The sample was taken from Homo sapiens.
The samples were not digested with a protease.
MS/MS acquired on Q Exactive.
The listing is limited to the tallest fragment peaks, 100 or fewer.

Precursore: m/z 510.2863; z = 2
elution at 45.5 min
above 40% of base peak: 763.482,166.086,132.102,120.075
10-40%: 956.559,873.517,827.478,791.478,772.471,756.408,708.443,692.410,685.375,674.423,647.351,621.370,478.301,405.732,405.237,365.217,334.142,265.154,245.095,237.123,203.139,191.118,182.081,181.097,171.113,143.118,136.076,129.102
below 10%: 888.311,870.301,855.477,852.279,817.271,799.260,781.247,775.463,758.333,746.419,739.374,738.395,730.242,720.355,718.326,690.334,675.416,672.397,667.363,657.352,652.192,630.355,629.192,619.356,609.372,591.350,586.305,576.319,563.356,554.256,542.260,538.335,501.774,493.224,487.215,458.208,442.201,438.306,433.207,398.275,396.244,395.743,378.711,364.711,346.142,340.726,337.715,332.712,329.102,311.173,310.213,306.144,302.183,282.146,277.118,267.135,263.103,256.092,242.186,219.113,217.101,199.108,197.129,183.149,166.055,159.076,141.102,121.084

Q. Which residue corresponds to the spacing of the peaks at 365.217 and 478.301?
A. The two peaks differ by 113.084; this matches leucine or isoleucine (L/I), residue mass 113.084.

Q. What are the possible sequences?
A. M[+15.9949]PTPVIKAF
Reliability: 99%

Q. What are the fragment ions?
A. y1 = 166.086, b2-CH4SO = 181.097, a2 = 217.101, y2-H2O = 219.113, y2 = 237.123, b2 = 245.095, b3-CH4SO = 282.146, internal PVI = 310.213, y6²⁺ = 337.715, b3 = 346.142, y3 = 365.217, internal PVIK = 438.306, y4 = 478.301, precursor-NH3²⁺ = 501.774, b5 = 542.260, b6-CH4SO = 591.350, y6 = 674.423, y7 = 775.463
Likely co-fragmented peptide: M[+15.9949]PNVKVAVF (2+, m/z 510.78): y2 = 265.154, b4 = 458.208, y5 = 563.356, b5 = 586.305, b7 = 756.408, b8 = 855.477, y8 = 873.517